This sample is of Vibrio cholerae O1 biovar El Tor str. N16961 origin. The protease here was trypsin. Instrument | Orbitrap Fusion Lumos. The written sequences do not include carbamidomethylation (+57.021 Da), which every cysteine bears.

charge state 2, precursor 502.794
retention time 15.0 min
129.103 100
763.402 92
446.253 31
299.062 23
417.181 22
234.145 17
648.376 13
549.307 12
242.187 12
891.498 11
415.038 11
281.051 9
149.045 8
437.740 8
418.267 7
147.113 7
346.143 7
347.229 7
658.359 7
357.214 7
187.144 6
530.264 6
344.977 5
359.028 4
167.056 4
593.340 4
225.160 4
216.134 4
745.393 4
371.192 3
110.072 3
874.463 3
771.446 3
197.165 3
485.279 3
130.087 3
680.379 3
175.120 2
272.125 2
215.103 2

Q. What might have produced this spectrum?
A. LKDVMAISK [secure, 99%]

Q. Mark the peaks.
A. 147.113 y1, 234.145 y2, 347.229 y3, 418.267 y4, 549.307 y5, 648.376 y6, 763.402 y7, 891.498 y8, 446.253 y8^2, 242.187 b2, 357.214 b3, 658.359 b6, 771.446 b7, 129.103 y1-H2O, 130.087 y1-NH3, 216.134 y2-H2O, 745.393 y7-H2O, 874.463 y8-NH3, 437.740 y8-NH3^2, 225.160 b2-NH3, 215.103 DV internal, 346.143 DVM internal, 417.181 DVMA internal

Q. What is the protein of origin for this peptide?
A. XRE family transcriptional regulator (D6U24_19400, A0A2V4NBK4), residues 51 to 59 (other genes whose proteins hold it: 1).

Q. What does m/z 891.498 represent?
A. That peak, m/z 891.498, is y8: the last 8 residues (KDVMAISK), charge 1+.

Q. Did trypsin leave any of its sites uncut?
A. 1: after K2.

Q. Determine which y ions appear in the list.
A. y1, y2, y3, y4, y5, y6, y7 and y8.